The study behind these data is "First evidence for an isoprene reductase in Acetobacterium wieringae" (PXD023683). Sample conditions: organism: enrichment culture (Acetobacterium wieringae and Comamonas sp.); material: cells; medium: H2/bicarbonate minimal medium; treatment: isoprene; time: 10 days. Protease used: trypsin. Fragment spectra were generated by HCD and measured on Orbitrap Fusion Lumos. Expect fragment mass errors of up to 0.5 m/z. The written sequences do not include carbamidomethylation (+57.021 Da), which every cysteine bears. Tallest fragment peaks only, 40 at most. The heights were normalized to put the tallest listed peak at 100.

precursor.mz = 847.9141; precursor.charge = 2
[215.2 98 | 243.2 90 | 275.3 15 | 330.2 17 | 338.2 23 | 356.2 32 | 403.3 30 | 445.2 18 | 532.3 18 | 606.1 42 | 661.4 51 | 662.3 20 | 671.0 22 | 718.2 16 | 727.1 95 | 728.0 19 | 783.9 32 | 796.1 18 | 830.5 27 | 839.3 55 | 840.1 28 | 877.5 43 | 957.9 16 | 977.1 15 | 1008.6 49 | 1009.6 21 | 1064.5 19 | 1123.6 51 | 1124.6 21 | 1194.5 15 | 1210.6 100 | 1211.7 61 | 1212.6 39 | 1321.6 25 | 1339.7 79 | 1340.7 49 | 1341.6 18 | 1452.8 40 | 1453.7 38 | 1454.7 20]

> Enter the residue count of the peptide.
A total of 14 residues.

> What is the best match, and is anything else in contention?
EILESDMTDEEKKK, firm

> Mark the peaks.
a2 = 215.2 | b2 = 243.2 | y2 = 275.3 | b3-H2O = 338.2 | b3 = 356.2 | y3 = 403.3 | y4 = 532.3 | y10 2+ = 606.1 | y5 = 661.4 | y5 isotope = 662.3 | y12 2+ = 727.1 | y13 2+ = 783.9 | prec-H2O 2+ = 839.3 | y7 = 877.5 | y8 = 1008.6 | y8 isotope = 1009.6 | y9 = 1123.6 | y9 isotope = 1124.6 | y10 = 1210.6 | y10 isotope = 1211.7 | y11-H2O = 1321.6 | y11 = 1339.7 | y11 isotope = 1340.7 | y12 = 1452.8 | y12 isotope = 1453.7

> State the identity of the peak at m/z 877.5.
Ion y7 is the peak at m/z 877.5: the last 7 residues (TDEEKKK), charge 1+.

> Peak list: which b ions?
b2 and b3.

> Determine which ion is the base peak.
The ion at m/z 1210.6 is y10, corresponding to the last 10 residues (SDMTDEEKKK), charge 1+.